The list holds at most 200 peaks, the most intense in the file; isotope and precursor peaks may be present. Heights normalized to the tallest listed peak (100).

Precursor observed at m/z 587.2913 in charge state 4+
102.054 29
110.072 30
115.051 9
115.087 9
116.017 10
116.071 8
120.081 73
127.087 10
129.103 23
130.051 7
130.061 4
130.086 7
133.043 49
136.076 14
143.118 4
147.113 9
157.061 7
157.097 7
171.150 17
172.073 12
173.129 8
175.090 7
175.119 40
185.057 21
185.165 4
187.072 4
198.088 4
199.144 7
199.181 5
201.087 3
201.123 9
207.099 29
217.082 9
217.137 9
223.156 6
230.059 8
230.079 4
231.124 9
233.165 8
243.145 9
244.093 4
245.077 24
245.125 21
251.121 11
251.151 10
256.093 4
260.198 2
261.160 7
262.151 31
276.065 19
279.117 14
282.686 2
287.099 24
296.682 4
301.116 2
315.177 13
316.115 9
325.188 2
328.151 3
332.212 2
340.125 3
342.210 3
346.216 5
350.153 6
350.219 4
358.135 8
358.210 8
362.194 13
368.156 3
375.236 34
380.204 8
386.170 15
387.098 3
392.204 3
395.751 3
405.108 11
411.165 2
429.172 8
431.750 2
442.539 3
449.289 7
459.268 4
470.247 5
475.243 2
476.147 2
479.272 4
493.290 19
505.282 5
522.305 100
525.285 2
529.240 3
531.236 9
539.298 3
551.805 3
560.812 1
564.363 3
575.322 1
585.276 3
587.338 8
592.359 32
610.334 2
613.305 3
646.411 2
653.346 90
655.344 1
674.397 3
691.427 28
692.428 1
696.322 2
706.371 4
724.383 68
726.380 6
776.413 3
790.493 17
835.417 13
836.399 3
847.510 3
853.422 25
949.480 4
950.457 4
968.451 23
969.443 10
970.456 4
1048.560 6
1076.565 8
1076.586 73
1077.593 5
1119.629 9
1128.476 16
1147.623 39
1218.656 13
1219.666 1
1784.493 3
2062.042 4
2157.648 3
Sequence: NKHIVVVGGGDAAC[+57.0215]DEAMFLSR - secure
Mods: carbamidomethylation on C14
Formula: C99H160N30O32S2
Calculated mass: 2345.1256 Da
Mass error: +4.5 ppm
Precursor neutral mass: 2345.136 Da
Order not shown by the fragments: N1-K2, G9-D11
Explained peaks:
ion	m/z
y4	522.305
y5	653.346
immonium F	120.081
b11	1076.586
y6	724.383
immonium C(cam)	133.043
y1	175.119
b12	1147.623
y3	375.236
b5	592.359
y2	262.151
immonium H	110.072
immonium E	102.054
b6	691.427
y7	853.422
GGGD internal	287.099
DE internal	245.077
VG-CO internal	129.103
y8	968.451
y2-NH3	245.125
b4	493.290
C[+57.0215]D internal	276.065
b7	790.493
VV-CO internal	171.150
y9	1128.476
MF internal	279.117
b3-H2O	362.194
b13	1218.656
y7-H2O	835.417
GGG internal	172.073
MF-CO internal	251.121
C[+57.0215]DE internal	405.108
HI internal	251.151
DEA internal	316.115
a12	1119.629
DE-CO internal	217.082
GG internal	115.051
LS internal	201.123
b2	243.145
b3	380.204
FL-CO internal	233.165
LS-CO internal	173.129
y3-NH3	358.210
VV internal	199.144
FL internal	261.160
VG internal	157.097
HIVV internal	449.289
HI-CO internal	223.156
AMF internal	350.153
b6(2+)	346.216
b11 M+1	1077.593
y4-NH3	505.282
DA internal	187.072
GDA internal	244.093
b5(2+)	296.682
HIV internal	350.219
y6-H2O	706.371
GGD internal	230.079
EA internal	201.087
b7(2+)	395.751
b8	847.510
MFL internal	392.204
C[+57.0215]DE-H2O internal	387.098
y7-NH3	836.399
a5	564.363
b6-NH3	674.397
GGDA internal	301.116
AC[+57.0215]DE internal	476.147
b13 M+1	1219.666
b6 M+1	692.428

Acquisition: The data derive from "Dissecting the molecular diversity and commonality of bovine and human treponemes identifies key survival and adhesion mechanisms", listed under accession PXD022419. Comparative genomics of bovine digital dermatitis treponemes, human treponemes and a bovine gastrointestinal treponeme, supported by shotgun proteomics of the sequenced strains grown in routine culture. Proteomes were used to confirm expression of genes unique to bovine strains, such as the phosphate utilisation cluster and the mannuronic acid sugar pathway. Proteins were proteolysed with trypsin. Mass spectrometer: Q Exactive.